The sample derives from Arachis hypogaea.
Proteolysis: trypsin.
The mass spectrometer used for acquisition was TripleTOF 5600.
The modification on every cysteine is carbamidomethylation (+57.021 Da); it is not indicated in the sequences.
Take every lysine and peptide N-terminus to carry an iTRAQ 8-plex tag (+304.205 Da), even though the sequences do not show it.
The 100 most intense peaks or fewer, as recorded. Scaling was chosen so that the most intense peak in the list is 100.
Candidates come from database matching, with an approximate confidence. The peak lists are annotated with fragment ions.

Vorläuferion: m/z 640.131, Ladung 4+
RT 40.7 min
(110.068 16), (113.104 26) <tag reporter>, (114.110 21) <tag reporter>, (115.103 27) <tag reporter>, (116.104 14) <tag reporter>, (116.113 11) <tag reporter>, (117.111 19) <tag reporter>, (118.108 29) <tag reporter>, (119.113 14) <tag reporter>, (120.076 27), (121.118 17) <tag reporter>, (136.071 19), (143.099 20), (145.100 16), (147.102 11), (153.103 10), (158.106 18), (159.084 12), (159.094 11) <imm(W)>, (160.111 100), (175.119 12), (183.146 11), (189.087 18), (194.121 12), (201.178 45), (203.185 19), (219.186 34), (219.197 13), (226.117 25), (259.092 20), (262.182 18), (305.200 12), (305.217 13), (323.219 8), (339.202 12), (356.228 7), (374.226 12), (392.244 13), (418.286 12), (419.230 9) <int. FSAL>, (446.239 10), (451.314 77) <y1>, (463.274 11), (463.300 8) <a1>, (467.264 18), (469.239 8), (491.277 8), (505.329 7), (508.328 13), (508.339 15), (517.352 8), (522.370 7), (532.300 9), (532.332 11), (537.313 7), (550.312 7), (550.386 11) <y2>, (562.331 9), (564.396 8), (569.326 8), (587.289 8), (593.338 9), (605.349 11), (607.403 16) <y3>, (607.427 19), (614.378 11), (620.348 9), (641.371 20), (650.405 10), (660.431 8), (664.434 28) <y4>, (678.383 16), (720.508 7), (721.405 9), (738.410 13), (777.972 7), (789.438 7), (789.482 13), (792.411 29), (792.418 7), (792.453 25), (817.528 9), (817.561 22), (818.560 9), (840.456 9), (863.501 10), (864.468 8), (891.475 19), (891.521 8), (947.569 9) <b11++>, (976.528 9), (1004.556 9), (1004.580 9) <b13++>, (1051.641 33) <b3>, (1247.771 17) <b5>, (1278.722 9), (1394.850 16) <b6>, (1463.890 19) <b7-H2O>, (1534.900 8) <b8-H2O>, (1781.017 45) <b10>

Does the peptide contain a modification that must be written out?
No reportable modification.

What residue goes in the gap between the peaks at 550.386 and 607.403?
gap=57.017; residue=glycine (G); residue mass=57.021

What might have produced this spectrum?
WKQPVFSALDLGGVK
Assignment confidence: 0.99
Not ruled out: -

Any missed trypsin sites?
Yes, 1; the enzyme did not cut after K2.

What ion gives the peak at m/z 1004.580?
The ion observed at m/z 1004.580 is b13++. It represents the first 13 residues (WKQPVFSALDLGG), charge 2+.